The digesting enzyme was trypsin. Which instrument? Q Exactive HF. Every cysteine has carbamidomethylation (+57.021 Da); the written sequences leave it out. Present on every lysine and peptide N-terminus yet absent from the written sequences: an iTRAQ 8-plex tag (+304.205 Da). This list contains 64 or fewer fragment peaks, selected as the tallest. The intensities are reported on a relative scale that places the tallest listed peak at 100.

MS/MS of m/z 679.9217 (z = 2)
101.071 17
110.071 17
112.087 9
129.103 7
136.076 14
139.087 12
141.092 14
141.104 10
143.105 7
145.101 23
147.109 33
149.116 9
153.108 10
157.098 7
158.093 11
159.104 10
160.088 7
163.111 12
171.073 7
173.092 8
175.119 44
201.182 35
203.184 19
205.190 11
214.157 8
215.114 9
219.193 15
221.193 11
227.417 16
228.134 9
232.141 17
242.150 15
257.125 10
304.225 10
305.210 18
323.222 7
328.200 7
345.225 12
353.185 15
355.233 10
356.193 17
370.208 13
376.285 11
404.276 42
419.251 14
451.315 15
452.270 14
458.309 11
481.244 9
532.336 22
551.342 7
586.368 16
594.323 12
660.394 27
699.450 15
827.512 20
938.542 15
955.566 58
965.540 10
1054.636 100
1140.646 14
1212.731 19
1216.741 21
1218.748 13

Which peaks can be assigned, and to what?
[(175.119, "y1 +R"), (232.141, "y2 +G"), (345.225, "y3 +L"), (458.309, "y4 +L"), (586.368, "y5 +Q"), (699.450, "y6 +I"), (827.512, "y7 +Q"), (955.566, "y8 +Q"), (404.276, "b1 +V"), (532.336, "b2 +Q"), (660.394, "b3 +Q"), (158.093, "y1-NH3"), (215.114, "y2-NH3"), (328.200, "y3-NH3"), (938.542, "y8-NH3"), (376.285, "a1"), (355.233, "internal-IQL"), (370.208, "internal-QQI"), (101.071, "Imm-Q"), (112.087, "Imm-R-NH3"), (305.210, "cleaved tag")]

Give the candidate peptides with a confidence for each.
#1 VQQIQLLGR, probability 99%